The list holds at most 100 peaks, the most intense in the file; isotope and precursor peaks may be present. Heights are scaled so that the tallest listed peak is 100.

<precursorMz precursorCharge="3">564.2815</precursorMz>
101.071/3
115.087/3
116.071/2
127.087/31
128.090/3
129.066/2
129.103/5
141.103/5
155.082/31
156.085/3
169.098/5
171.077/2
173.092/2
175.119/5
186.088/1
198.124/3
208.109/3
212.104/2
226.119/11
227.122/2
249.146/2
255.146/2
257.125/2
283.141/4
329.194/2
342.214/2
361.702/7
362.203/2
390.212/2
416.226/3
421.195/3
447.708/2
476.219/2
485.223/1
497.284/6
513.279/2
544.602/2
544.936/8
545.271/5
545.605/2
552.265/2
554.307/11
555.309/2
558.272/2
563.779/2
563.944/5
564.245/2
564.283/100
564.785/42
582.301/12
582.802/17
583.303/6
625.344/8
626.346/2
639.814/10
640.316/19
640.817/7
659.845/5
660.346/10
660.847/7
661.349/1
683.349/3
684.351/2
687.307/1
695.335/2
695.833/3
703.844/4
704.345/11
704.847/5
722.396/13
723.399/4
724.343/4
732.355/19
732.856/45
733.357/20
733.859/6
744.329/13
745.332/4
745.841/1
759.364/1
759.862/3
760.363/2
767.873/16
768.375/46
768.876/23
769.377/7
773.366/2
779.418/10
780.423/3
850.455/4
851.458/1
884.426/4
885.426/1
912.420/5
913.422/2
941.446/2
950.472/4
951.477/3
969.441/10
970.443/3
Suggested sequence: TGDRGEAGPAGPAGPAGPR
Assignment confidence: near certain, 99%
PTMs: none | Error: +2.6 ppm | Bond coverage: 10 of 18 | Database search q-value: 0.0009 | Observed mass: 1689.823 Da | Cleavage: one end was not made by the enzyme | Order not fixed by the main ion series: T1-A7, P15-A16, G17-P18
Peak annotations:
mz,ion
175.119,y1
329.194,y3
497.284,y5
249.146,y5^2
554.307,y6
625.344,y7
722.396,y8
361.702,y8^2
779.418,y9
390.212,y9^2
850.455,y10
687.307,b7
744.329,b8
421.195,b9^2
912.420,b10
969.441,b11
485.223,b11^2
255.146,y2-NH3
447.708,b10-H2O^2
476.219,b11-H2O^2
884.426,a10
941.446,a11
564.283,precursor^3
226.119,AGP internal
283.141,GPAG internal
227.122,AGP internal isotope
362.203,y8^2 isotope
555.309,y6 isotope
626.346,y7 isotope
723.399,y8 isotope
745.332,b8 isotope
780.423,y9 isotope
851.458,y10 isotope
885.426,a10 isotope
913.422,b10 isotope
970.443,b11 isotope

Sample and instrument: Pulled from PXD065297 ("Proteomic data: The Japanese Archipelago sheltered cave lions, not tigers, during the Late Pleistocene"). Sample details: organism: Panthera tigris; material: bone; setting: modern museum specimen; extract: ammonium bicarbonate extraction, trypsin digestion. Proteins were proteolysed with trypsin. The spectra come from Orbitrap Exploris 480, and fragmentation was by HCD.